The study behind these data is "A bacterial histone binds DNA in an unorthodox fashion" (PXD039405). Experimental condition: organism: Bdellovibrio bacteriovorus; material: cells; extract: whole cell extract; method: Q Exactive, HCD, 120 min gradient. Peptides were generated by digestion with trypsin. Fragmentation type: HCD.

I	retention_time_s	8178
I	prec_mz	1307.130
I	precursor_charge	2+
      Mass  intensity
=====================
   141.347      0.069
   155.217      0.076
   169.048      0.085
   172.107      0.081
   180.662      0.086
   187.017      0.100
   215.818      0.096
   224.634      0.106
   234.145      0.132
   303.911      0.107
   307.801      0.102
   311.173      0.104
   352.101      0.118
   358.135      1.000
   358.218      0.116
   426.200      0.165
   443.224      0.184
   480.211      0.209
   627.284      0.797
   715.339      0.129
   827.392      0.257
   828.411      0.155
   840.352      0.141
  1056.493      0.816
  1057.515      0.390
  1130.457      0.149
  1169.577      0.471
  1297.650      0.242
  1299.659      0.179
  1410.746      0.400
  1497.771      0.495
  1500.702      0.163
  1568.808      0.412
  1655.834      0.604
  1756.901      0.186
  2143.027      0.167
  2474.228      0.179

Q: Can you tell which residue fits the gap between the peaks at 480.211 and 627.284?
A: Difference 147.073, in line with phenylalanine (F) (residue mass 147.068).

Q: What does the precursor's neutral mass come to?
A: The m/z less the proton mass (1.00728), all multiplied by 2, is 2612.245 Da.

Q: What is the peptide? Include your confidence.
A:
#1 DANGINSNATSASLQLTQSIFDMSK (prob. 0.99)

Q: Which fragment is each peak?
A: 234.145 y2 +SK, 480.211 y4 +DM, 627.284 y5 +F, 827.392 y7 +SI, 1056.493 y9 +TQ, 1169.577 y10 +L, 1297.650 y11 +Q, 1410.746 y12 +L, 1497.771 y13 +S, 1568.808 y14 +A, 1655.834 y15 +S, 828.411 y15^2, 1756.901 y16 +T, 2143.027 y20, 358.135 b4, 840.352 b9-NH3

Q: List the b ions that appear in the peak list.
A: b4.

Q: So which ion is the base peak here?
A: Peak at m/z 358.135, assigned b4: the first 4 residues (DANG), charge 1+.

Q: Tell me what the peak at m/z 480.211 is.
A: m/z: 480.211 | Ion: y4 | Description: the last 4 residues (DMSK), charge 1+